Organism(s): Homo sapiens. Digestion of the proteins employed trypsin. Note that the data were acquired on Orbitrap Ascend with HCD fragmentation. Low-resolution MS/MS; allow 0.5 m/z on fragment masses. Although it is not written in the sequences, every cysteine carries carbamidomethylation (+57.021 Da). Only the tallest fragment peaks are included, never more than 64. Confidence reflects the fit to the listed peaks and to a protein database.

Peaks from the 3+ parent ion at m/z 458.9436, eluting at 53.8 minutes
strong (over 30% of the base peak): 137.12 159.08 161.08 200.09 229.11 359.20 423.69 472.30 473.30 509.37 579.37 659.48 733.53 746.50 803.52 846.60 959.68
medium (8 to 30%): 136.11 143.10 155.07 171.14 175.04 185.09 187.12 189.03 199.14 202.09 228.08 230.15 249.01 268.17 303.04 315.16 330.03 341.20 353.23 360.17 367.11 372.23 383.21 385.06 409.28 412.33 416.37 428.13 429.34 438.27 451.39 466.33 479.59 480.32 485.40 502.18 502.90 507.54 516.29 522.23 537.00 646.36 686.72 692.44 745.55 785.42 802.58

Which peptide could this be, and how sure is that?
TSNLLLSHAGILK[Label:13C(6)15N(2)]
Chance of being right: 99%

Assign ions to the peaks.
y(1)-H2O = 137.12 | y(1) = 155.07 | a(2) = 161.08 | b(2)-H2O = 171.14 | b(2) = 189.03 | y(2) = 268.17 | b(4) = 416.37 | y(8)++ = 423.69 | y(4) = 438.27 | y(9)++ = 480.32 | y(5) = 509.37 | y(10)++ = 537.00 | y(6) = 646.36 | y(7) = 733.53 | y(8) = 846.60 | y(9) = 959.68

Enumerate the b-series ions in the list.
b2 and b4.

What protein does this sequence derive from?
Cyclin-dependent kinase 11A (CDK11A, Q9UQ88), residues 553 to 565 (not unique: other genes encoding it, 1).

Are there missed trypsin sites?
Missed cleavages: none.